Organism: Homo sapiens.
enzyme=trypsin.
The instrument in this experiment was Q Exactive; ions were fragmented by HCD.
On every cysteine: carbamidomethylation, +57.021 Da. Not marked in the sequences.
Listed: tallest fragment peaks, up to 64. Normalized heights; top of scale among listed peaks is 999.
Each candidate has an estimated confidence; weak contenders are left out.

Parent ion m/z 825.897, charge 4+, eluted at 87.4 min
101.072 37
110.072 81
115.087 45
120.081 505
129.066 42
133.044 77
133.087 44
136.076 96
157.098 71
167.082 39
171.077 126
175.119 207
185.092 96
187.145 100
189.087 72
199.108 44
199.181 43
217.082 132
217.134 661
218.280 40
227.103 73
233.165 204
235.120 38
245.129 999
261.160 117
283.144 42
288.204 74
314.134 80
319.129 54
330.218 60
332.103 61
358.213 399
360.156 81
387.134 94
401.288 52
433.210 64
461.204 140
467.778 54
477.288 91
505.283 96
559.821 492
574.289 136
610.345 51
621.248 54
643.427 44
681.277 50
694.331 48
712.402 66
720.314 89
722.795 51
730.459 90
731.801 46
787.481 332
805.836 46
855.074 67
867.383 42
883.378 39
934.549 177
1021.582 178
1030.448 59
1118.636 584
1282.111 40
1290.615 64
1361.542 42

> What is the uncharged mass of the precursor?
Using (m/z − 1.00728) × 4, the mass is 3299.559 Da.

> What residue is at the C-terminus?
R, that is, arginine.

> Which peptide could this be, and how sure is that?
TDPFIFPECPHVYFCGNTPSFGSK(gg)IIR
Chance of being right: 99%

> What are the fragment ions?
| m/z | ion |
|---|---|
| 175.119 | y1 +R |
| 288.204 | y2 +I |
| 401.288 | y3 +I |
| 643.427 | y4 +K(gg) |
| 730.459 | y5 +S |
| 787.481 | y6 +G |
| 934.549 | y7 +F |
| 467.778 | y7 2+ |
| 1021.582 | y8 +S |
| 1118.636 | y9 +P |
| 559.821 | y9 2+ |
| 610.345 | y10 2+ +T |
| 1290.615 | y21 2+ |
| 217.082 | b2 +TD |
| 314.134 | b3 +P |
| 461.204 | b4 +F |
| 574.289 | b5 +I |
| 1282.111 | y21-NH3 2+ |
| 189.087 | a2 |
| 433.210 | a4 |
| 157.098 | int. PS-CO |
| 167.082 | int. PS-H2O |
| 185.092 | int. PS |
| 199.108 | int. TP |
| 217.134 | int. PF-CO |
| 227.103 | int. PE |
| 233.165 | int. FI-CO |
| 235.120 | int. PH |
| 245.129 | int. PF |
| 261.160 | int. FI |
| 332.103 | int. CGN |
| 358.213 | int. PFI |
| 360.156 | int. DPF |
| 387.134 | int. PEC |
| 505.283 | int. PFIF |
| 621.248 | int. PECPH |
| 720.314 | int. PECPHV |
| 110.072 | imm(H) |
| 120.081 | imm(F) |
| 133.044 | imm(C(cam)) |
| 136.076 | imm(Y) |

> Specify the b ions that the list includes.
b2, b3, b4 and b5.

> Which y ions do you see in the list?
y1, y2, y3, y4, y5, y6, y7, y8, y9, y10 and y21.

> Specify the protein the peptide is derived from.
DNA polymerase delta subunit 2 (POLD2, P49005), residues 390 to 416.